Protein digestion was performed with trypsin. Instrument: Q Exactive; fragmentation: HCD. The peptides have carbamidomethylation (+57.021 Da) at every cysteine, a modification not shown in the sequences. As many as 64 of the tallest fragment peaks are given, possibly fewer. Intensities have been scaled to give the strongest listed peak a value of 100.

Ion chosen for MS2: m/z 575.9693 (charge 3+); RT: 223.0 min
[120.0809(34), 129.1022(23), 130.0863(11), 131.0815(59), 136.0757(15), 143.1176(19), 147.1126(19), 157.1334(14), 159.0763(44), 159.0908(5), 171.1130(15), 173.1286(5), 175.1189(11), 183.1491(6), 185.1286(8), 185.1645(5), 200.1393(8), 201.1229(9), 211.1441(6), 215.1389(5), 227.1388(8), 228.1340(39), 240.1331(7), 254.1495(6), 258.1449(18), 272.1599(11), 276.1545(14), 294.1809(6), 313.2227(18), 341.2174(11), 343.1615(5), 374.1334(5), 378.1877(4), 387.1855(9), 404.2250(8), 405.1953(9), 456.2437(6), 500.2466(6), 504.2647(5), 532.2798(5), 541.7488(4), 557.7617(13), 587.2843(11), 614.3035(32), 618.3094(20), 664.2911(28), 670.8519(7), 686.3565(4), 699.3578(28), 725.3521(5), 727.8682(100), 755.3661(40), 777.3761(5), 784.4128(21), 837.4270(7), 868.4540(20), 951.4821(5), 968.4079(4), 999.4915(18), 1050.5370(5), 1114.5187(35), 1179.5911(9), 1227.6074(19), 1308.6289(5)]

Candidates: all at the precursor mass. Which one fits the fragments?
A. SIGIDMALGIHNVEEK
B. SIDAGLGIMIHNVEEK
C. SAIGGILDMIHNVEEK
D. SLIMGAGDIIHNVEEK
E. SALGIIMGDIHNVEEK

Answer C: SAIGGILDMIHNVEEK. A count of matched b and y ions gives 10 for A, 13 for B, 20 for C, 9 for D and 13 for E.

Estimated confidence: 0.99
Identified fragments: 129.1022 y1-H2O, 130.0863 y1-NH3, 131.0815 a2, 143.1176 internal-IG-CO, 147.1126 y1, 157.1334 internal-AI-CO, 159.0763 b2, 171.1130 internal-IG, 185.1286 internal-AI, 228.1340 internal-IGG, 254.1495 b3-H2O, 258.1449 y2-H2O, 272.1599 b3, 276.1545 y2, 341.2174 internal-IGGI, 343.1615 internal-NVE, 378.1877 y6^2+, 387.1855 y3-H2O, 405.1953 y3, 500.2466 y8^2+, 504.2647 y4, 557.7617 y9^2+, 614.3035 y10^2+, 618.3094 y5, 670.8519 y11^2+, 699.3578 y12^2+, 727.8682 y13^2+, 755.3661 y6, 784.4128 y14^2+, 868.4540 y7, 999.4915 y8, 1114.5187 y9, 1227.6074 y10